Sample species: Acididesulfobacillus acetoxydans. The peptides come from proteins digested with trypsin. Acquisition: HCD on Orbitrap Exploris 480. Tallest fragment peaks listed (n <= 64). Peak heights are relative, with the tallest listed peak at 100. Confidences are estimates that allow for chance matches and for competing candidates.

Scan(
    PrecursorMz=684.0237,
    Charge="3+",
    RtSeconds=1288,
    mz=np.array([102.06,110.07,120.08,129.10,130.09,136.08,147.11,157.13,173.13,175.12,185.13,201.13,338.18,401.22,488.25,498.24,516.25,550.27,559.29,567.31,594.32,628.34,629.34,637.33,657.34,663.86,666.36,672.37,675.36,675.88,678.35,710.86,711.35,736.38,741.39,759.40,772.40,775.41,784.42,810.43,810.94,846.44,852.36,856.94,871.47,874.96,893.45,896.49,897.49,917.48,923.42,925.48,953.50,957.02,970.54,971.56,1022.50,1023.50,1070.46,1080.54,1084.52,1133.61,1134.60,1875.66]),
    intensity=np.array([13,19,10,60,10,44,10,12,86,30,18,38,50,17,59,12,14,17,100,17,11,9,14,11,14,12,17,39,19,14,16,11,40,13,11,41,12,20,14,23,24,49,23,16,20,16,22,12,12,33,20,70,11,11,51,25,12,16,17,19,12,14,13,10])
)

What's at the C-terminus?
R = arginine.

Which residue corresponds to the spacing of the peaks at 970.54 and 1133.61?
Spacing 163.07 -> tyrosine (Y), residue mass 163.06.

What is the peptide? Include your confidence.
SLTEANRVVYASSLASPER (prob. 99%)

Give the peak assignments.
102.06,imm E
136.08,imm Y
157.13,internal-LA-CO
173.13,a2
175.12,y1
185.13,internal-LA
201.13,b2
401.22,y3
488.25,y4
559.29,y5
567.31,b10 2+
637.33,b12-H2O 2+
672.37,y6
678.35,p-NH3 3+
741.39,y7-H2O
759.40,y7
772.40,b7
810.43,y15 2+
846.44,y8
871.47,b8
874.96,y16 2+
917.48,y9
925.48,y17 2+
953.50,b9-NH3
970.54,b9
1080.54,y10
1133.61,b10

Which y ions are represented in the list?
y1, y3, y4, y5, y6, y7, y8, y9, y10, y15, y16 and y17.

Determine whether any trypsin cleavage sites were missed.
Missed cleavage count: 1; located after R7.